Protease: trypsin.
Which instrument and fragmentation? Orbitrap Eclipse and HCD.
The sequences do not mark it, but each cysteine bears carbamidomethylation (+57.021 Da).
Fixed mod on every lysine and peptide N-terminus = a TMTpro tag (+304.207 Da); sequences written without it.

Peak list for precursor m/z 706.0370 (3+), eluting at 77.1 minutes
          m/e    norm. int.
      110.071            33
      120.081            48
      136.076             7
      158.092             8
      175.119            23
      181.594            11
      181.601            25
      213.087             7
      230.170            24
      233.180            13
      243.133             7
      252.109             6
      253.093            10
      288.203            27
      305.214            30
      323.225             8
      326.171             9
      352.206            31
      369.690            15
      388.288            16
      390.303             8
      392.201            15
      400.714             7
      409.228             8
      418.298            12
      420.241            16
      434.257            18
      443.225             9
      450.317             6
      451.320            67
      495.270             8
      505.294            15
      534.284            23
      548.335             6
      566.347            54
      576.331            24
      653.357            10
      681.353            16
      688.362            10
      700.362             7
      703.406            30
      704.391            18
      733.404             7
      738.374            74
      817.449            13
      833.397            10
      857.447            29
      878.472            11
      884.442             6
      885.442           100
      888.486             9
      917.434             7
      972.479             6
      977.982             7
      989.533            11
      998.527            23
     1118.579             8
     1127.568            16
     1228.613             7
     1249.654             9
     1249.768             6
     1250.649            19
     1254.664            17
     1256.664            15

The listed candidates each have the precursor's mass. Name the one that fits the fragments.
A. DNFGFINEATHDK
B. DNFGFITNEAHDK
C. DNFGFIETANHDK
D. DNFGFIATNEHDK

C: DNFGFIETANHDK. Matched b and y ions per candidate: 12 for A, 12 for B, 19 for C and 12 for D.

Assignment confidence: near certain
Peak annotations:
- 110.071: Imm-H
- 120.081: Imm-F
- 243.133: int(IE)
- 252.109: int(NH)
- 253.093: int(HD)
- 305.214: cleaved tag
- 352.206: y3^2
- 400.714: y4-NH3^2
- 409.228: y4^2
- 420.241: b1
- 451.320: y1
- 495.270: y6^2
- 534.284: b2
- 548.335: y2-H2O
- 566.347: y2
- 653.357: a3
- 681.353: b3
- 700.362: prec-NH3^3
- 703.406: y3
- 738.374: b4
- 817.449: y4
- 833.397: b12^2
- 857.447: a5
- 885.442: b5
- 888.486: y5
- 989.533: y6
- 998.527: b6
- 1118.579: y7
- 1127.568: b7
- 1228.613: b8